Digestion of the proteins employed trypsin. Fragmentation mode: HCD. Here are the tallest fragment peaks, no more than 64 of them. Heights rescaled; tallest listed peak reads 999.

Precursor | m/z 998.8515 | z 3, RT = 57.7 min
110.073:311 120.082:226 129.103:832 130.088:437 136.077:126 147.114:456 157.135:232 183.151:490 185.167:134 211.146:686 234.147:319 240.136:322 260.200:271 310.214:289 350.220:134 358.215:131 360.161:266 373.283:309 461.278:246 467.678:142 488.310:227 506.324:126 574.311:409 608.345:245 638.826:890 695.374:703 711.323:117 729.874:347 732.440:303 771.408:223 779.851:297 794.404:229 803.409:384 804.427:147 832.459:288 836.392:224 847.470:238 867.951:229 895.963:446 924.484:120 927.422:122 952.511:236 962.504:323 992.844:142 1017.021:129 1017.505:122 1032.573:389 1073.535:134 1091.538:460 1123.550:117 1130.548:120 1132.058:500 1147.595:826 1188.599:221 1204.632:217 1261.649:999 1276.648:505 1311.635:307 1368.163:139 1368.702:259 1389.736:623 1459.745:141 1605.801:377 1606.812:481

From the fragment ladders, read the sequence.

The precursor has m/z 998.8515 and charge 3+, which gives a neutral mass of 2993.533 Da.

y-ion series, C-terminus onward, starting at 19.018 (water plus a proton):
y1 147.114: +128.096 = K
y2 260.200: +113.086 = L/I
y3 373.283: +113.083 = L/I
y4 488.310: +115.027 = D
y6 732.440: +244.130 = tentatively F + P, or L/I + M, order unknown
y7 847.470: +115.030 = D
y8 962.504: +115.034 = D
y9 1091.538: +129.034 = E
y10 1204.632: +113.094 = L/I
y11 1261.649: +57.017 = G
From the last y ion to the whole peptide (MH+): 1732.89 = a stretch that the mass alone does not identify

Starting from a proton (1.007), the b series reads from the N-terminus:
b 350.220: +349.213 = a stretch that the mass alone does not identify
b 506.324: +156.104 = R
b 832.459: +326.135 = a gap consistent with Y + Y
b 1032.573: +200.114 = tentatively L/I + S, or T + V, order unknown
b 1147.595: +115.022 = D
b 1276.648: +129.053 = E
b 1389.736: +113.088 = L/I
b 1605.801: +216.065 = tentatively D + T, or E + S, order unknown

Across the two ladders, b 1605.801 to the complement of y 1261.649: 128.10 = K

Combined: [349.213]R[326.135][200.114]DEL[216.065]KGLEDD[244.130]DLLK. These steps give only the mass of each gap. Read L as L or I.

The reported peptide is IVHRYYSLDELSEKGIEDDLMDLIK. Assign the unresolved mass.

IVH accounts for the 349.213 gap (calc. 349.211).
YY accounts for the 326.135 gap (calc. 326.127).
SL accounts for the 200.114 gap (calc. 200.116).
SE accounts for the 216.065 gap (calc. 216.075).
LM accounts for the 244.130 gap (calc. 244.125).
Peptide mass: 2993.506 Da (calculated).

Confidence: secure
Annotated peaks:
Imm-H 110.073
y1-H2O 129.103
y1-NH3 130.088
Imm-Y 136.077
y1 147.114
a2 185.167
y2 260.200
b3 350.220
y6-NH3 2+ 358.215
int(DLM) 360.161
y3 373.283
y4 488.310
b4 506.324
b9 2+ 574.311
b10 2+ 638.826
b11 2+ 695.374
b12-H2O 2+ 729.874
y6 732.440
b13-H2O 2+ 794.404
b13 2+ 803.409
b6 832.459
y7 847.470
b15 2+ 895.963
y16 2+ 924.484
b16 2+ 952.511
y8 962.504
precursor-H2O 3+ 992.844
b17 2+ 1017.021
b8 1032.573
y9-H2O 1073.535
y9 1091.538
b19-NH3 2+ 1123.550
b19 2+ 1132.058
b9 1147.595
b20 2+ 1188.599
y10 1204.632
y11 1261.649
b10 1276.648
b22 2+ 1311.635
b23 2+ 1368.163
b11 1389.736
b12-NH3 1459.745
b13 1605.801
b13 isotope 1606.812